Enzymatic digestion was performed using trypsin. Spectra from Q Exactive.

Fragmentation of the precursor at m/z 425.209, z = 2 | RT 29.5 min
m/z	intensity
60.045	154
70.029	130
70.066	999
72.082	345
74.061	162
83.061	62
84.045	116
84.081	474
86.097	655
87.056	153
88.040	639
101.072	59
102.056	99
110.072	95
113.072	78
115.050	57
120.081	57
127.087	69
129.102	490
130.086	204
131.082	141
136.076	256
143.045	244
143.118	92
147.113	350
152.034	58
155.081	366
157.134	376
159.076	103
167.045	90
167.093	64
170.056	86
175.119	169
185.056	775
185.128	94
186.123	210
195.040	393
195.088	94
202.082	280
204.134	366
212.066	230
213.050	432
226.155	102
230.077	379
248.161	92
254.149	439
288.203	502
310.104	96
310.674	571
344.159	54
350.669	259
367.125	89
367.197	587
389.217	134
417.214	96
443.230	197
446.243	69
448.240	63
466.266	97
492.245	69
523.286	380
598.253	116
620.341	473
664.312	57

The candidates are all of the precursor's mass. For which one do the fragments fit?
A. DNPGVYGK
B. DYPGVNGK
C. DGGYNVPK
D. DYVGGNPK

A, sequence DNPGVYGK. The b and y ion matches total 8 for A, 2 for B, 4 for C and 1 for D.

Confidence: confident
Peak assignments: 147.113 y1, 204.134 y2, 367.197 y3, 466.266 y4, 523.286 y5, 620.341 y6, 310.674 y6++, 230.077 b2, 129.102 y1-H2O, 130.086 y1-NH3, 186.123 y2-H2O, 212.066 b2-H2O, 213.050 b2-NH3, 310.104 b3-NH3, 367.125 b4-NH3, 88.040 a1, 202.082 a2, 127.087 int. PG-CO, 155.081 int. PG, 254.149 int. PGV, 417.214 int. PGVY, 70.066 immonium P, 72.082 immonium V, 84.081 immonium K-NH3, 87.056 immonium N, 136.076 immonium Y